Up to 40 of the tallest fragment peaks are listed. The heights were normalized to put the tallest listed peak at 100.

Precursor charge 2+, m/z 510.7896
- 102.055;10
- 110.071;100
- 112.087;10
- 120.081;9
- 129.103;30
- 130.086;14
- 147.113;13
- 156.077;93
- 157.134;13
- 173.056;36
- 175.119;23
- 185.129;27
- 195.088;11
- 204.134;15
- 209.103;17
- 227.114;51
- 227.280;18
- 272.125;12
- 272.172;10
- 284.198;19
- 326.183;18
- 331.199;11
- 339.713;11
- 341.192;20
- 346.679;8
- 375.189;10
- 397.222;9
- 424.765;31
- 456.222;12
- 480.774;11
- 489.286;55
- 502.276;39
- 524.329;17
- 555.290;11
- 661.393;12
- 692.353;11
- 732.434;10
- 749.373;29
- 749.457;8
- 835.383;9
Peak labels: 175.12 [y1 +R], 272.17 [y2 +P], 339.71 [y5²⁺ +HLR], 749.46 [y6 +A], 424.77 [y7²⁺ +V], 173.06 [b1 +[Carbamyl]-E], 272.13 [b2 +V], 524.33 [y4-NH3], 661.39 [y5-NH3], 331.20 [y5-NH3²⁺], 732.43 [y6-NH3], 502.28 [prec-NH3²⁺], 102.06 [immonium E], 110.07 [immonium H], 112.09 [immonium R-NH3]
Proposed sequence: [Carbamyl]-EVAHLRPR (good)
Formula: C43H73N17O12; Monoisotopic mass: 1019.5625 Da; Error: +2.1 ppm; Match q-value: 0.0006; Precursor neutral mass: 1019.565 Da

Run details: Protein digestion was performed with trypsin. How were the ions fragmented? By HCD.